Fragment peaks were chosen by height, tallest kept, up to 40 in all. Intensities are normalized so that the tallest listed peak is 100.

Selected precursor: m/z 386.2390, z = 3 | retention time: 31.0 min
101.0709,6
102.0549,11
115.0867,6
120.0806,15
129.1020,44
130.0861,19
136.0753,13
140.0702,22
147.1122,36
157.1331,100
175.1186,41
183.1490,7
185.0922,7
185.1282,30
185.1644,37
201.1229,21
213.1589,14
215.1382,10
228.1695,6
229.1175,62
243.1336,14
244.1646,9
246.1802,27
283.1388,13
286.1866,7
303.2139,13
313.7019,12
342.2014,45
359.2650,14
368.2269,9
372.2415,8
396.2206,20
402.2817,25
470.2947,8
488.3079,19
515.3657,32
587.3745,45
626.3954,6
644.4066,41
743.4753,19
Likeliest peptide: LVGLEERIVK isolated at M+1 - 0.90
Intensity explained: 33% | Bonds covered: 6 of 9 | Residues whose order the peaks leave open: L1-V2, G3-E5
Peak assignments:
102.0549: Imm-E
129.1020: y1-H2O
130.0861: y1-NH3
147.1122: y1
185.1644: a2
213.1589: b2
228.1695: y2-H2O
246.1802: y2
313.7019: y5-H2O 2+
359.2650: y3
515.3657: y4
626.3954: y5-H2O
644.4066: y5

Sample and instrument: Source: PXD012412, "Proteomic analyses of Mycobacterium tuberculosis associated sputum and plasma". Species listed for the study: Mycobacterium tuberculosis and Homo sapiens. Proteins digested by filter-aided sample preparation (FASP) with trypsin; shotgun LC-MS/MS on an Ultimate 3000 nano-LC coupled to a Q Exactive mass spectrometer, data-dependent acquisition. Sample conditions: extract: FASP tryptic digest. The peptides result from digestion with trypsin. Instrument: Q Exactive, HCD.